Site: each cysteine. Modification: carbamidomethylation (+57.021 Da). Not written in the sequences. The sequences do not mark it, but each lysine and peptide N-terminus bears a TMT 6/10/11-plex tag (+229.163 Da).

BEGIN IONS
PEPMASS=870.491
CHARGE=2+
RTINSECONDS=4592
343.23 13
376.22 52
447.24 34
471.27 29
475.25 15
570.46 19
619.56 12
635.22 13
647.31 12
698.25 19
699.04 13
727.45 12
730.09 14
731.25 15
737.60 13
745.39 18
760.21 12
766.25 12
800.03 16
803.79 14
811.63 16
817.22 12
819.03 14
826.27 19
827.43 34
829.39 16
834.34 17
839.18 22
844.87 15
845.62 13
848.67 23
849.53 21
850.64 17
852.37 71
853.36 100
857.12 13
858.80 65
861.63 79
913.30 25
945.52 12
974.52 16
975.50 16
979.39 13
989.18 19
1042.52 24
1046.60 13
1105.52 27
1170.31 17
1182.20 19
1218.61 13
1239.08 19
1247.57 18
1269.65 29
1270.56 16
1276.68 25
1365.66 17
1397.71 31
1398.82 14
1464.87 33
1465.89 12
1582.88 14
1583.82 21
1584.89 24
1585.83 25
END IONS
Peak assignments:
b1: 343.23
b2: 471.27
b3: 570.46
y5 or y10(2+): 635.22
b4: 698.25
y6: 766.25
b5: 827.43
parent-H2O(2+): 861.63
b6: 974.52
y8: 1042.52
b7: 1105.52
b8: 1218.61
y10: 1269.65
y10 13C: 1270.56
y11: 1397.71
y11 13C: 1398.82
Possible peptides:
- LQVQEFMLSFLR (confidence 99%)
Molecular formula: C78[13C]4H131N18[15N]O20S
Theoretical neutral mass: 1738.9643 Da
Explained intensity: 27%
Cleavages seen: 8 of 11
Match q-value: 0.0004
Source protein: 1-phosphatidylinositol 4,5-bisphosphate phosphodiesterase gamma-1 (PLCG1, P19174)
Residues: 271-282
Protein's organism: Homo sapiens
Stretches of unproven order: S9-R12

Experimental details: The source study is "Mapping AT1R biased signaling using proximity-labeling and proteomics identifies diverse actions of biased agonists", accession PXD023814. The analysed material came from Homo sapiens. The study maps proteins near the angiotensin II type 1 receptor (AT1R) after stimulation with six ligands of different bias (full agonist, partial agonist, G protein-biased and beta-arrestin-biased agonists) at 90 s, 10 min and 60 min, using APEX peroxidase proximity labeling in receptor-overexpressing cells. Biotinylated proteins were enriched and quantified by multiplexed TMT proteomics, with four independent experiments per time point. Doxycycline-induced AT1R-APEX cells, biotin-phenol/H2O2 labeling, TCA precipitation, streptavidin enrichment, LysC/trypsin on-bead digestion, SL-TMT labeling and pooling, Sep-Pak C18; Orbitrap Fusion / Fusion Lumos LC-MS/MS. The sample: material: cells (streptavidin-enriched proximity-labeled proteins); genotype: doxycycline-inducible AT1R-APEX overexpression; extract: biotin-streptavidin enrichment; method: TMT multiplexed labeling, Orbitrap. The protease used was trypsin. The method of fragmentation was CID. Expect fragment mass errors of up to 0.5 m/z.